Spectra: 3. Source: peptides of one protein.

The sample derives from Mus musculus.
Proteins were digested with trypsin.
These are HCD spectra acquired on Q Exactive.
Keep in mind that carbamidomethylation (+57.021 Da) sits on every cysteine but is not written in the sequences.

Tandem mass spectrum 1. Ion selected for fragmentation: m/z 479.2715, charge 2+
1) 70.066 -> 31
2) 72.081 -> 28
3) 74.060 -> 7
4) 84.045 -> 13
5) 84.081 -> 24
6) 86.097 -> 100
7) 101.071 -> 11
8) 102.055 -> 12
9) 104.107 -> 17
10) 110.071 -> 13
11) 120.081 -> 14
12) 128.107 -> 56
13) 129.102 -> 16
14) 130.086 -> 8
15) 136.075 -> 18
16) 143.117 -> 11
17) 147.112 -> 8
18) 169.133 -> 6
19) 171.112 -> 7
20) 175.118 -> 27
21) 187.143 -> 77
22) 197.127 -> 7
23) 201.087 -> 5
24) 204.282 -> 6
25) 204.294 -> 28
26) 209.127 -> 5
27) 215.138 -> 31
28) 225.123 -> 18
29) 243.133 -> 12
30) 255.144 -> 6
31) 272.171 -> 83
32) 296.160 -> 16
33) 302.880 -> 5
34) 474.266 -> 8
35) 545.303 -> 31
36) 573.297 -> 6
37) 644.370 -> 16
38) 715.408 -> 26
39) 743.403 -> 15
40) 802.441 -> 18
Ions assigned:
72.08 imm V
84.05 imm E-H2O
86.10 imm L/I
102.06 imm E
128.11 a1
143.12 int(AV-CO)
171.11 int(AV)
175.12 y1
201.09 int(AE)
215.14 a2
225.12 b2-H2O
243.13 b2
296.16 b3-H2O
474.27 y4
545.30 y5
644.37 y6
715.41 y7
802.44 y8
Ranked matches:
1) (ac)-ISAVAVAER [probable]

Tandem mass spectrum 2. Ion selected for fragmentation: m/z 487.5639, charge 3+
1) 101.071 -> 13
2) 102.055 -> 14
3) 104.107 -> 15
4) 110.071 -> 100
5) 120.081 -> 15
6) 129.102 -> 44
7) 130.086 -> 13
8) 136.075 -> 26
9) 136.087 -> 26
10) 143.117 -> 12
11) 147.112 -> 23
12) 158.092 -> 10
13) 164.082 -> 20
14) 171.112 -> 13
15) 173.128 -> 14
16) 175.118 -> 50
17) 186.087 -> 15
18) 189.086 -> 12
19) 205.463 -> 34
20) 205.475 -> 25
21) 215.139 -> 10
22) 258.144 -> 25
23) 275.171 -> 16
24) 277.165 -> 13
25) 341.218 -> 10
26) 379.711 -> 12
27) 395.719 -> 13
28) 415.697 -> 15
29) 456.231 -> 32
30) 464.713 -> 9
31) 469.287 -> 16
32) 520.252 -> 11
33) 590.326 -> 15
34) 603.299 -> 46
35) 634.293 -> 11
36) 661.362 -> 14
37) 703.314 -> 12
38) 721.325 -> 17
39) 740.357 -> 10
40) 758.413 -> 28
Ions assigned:
102.06 imm E
110.07 imm H
120.08 imm F
136.09 a1
158.09 y1-NH3
164.08 b1
175.12 y1
277.17 b2
456.23 y4
520.25 b4
603.30 y5
634.29 b5
703.31 b6-H2O
721.33 b6
740.36 y6
Ranked matches:
1) (+26)-HLENNSHFGSHR [probable]

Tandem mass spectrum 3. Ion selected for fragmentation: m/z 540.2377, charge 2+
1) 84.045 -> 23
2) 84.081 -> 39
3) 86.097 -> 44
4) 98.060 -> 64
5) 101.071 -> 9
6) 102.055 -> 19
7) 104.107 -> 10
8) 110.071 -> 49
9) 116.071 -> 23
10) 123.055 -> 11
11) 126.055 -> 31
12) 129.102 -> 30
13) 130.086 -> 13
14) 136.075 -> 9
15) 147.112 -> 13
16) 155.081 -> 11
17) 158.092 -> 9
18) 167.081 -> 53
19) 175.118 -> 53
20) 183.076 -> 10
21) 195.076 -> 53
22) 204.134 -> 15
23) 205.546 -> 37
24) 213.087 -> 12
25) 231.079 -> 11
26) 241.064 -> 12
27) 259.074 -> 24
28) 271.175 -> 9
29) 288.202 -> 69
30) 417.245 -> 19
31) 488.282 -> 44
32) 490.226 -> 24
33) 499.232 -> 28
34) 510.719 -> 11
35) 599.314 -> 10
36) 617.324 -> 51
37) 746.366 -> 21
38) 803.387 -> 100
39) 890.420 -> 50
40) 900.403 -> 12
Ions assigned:
84.05 imm E-H2O
86.10 imm L/I
102.06 imm E
158.09 y1-NH3
175.12 y1
213.09 b2-CH4SO
259.07 b2-H2O
271.18 y2-NH3
288.20 y2
417.25 y3
488.28 y4
599.31 y5-H2O
617.32 y5
746.37 y6
803.39 y7
890.42 y8
Ranked matches:
1) (ac)-M(ox)SGEEAEIR [probable]

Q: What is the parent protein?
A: ATP-dependent RNA helicase A (Dhx9, O70133).

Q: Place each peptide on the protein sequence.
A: ISAVAVAER (450-458), HLENNSHFGSHR (671-682), MSGEEAEIR (932-940).

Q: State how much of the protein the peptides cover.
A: Coverage by residue: 30 of 1380 (2%).